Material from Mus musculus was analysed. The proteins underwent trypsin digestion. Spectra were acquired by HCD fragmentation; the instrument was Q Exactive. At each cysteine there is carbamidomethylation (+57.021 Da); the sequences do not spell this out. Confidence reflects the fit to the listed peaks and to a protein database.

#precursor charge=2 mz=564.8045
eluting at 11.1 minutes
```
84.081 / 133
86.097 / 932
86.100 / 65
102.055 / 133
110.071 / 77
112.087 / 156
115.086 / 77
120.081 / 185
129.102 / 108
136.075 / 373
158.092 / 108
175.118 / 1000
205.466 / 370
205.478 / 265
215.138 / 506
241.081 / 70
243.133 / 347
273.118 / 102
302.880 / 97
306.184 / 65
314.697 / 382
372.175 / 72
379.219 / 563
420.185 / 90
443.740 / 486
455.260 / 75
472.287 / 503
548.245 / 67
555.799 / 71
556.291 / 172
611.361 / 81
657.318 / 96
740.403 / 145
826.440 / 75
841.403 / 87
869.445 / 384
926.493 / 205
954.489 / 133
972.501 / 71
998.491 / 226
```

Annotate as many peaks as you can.
175.12 y1, 472.29 y4, 314.70 y5++, 379.22 y6++, 443.74 y7++, 243.13 b2, 372.18 b3, 657.32 b5, 841.40 b7, 954.49 b8, 158.09 y1-NH3, 455.26 y4-NH3, 611.36 y5-NH3, 306.18 y5-NH3++, 740.40 y6-NH3, 869.45 y7-NH3, 998.49 y8-NH3, 215.14 a2, 926.49 a8, 555.80 precursor-H2O++, 556.29 precursor-NH3++, 86.10 immonium L/I, 102.06 immonium E, 112.09 immonium R-NH3

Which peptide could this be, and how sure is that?
LEEERPSLR (prob. 0.99)

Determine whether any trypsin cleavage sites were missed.
There are none.